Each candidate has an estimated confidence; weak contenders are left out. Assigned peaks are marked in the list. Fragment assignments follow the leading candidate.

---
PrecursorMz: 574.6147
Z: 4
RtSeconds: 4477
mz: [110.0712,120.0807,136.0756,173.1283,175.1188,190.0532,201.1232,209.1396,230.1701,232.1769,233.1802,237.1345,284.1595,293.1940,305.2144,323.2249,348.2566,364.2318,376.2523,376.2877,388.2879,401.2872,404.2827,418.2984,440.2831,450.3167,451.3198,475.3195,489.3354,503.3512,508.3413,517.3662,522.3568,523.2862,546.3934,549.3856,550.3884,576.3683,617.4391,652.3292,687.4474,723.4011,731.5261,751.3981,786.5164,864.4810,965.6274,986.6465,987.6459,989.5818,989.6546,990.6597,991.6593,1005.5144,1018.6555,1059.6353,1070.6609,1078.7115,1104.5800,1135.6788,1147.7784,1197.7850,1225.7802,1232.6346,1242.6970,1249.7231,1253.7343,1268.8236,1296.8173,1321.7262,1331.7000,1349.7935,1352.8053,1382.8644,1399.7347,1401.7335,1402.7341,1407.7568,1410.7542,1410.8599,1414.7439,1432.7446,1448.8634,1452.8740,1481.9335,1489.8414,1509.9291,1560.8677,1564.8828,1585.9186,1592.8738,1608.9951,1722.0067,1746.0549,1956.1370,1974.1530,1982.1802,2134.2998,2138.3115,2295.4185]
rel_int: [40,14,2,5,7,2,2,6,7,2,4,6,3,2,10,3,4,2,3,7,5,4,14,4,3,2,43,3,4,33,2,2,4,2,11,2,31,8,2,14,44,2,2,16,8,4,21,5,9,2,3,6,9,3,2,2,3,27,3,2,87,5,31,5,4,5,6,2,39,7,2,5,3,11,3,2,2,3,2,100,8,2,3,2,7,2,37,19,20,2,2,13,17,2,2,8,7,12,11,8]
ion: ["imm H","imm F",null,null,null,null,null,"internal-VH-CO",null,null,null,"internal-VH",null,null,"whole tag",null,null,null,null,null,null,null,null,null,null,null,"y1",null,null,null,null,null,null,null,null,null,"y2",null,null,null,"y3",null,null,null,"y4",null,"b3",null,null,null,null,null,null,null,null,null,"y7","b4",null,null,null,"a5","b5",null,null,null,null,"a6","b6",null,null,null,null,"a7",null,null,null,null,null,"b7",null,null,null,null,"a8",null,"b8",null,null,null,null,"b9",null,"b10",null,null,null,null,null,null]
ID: (+304.21)-K(+304.21)LDLFANVVHVK(+304.21)
Confidence: very strong, 98%
Alternatives: nothing close
Formula: C89[13C]21H182N20[15N]6O25; Error: +0.0 ppm; Share of listed intensity explained: 50%; Organism: Rattus norvegicus; Observed mass: 2294.430 Da

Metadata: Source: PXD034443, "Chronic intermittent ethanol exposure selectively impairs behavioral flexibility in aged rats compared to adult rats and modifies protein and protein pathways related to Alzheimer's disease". Sampled organism(s): Rattus norvegicus. Sample details: material: hippocampus; time: aged (70 weeks old at start); tmt mix: ethanol gavage and water gavage rats; fraction: 24. Proteins were digested with trypsin. Mass spectrometer: Q Exactive HF.